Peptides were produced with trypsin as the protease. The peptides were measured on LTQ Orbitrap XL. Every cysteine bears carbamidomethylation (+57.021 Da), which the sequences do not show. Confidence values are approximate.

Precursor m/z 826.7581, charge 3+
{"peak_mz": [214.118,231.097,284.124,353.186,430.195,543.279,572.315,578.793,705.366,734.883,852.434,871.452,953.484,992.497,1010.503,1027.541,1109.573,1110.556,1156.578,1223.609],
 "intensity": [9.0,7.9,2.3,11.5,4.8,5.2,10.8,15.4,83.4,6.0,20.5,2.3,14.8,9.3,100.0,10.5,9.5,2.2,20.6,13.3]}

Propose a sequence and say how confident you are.
TEQALKAEGVEVNVGTFPFAASGR
Confidence in the match: secure, 99%

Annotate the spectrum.
- 214.12: internal VN
- 231.10: b(2)
- 353.19: y(7)²⁺
- 430.20: b(4)
- 543.28: b(5)
- 578.79: b(11)²⁺
- 705.37: y(7)
- 734.88: b(14)²⁺
- 852.43: y(8)
- 871.45: b(8)
- 953.48: y(9)
- 992.50: y(10)-H2O
- 1010.50: y(10)
- 1027.54: b(10)
- 1109.57: y(11)
- 1156.58: b(11)
- 1223.61: y(12)

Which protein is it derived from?
Dihydrolipoyl dehydrogenase (lpdG, P31052), residues 369 to 392; number of other genes with the same peptide: 6.

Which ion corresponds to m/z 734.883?
The peak at m/z 734.883 is b(14)²⁺: the first 14 residues (TEQALKAEGVEVNV), charge 2+.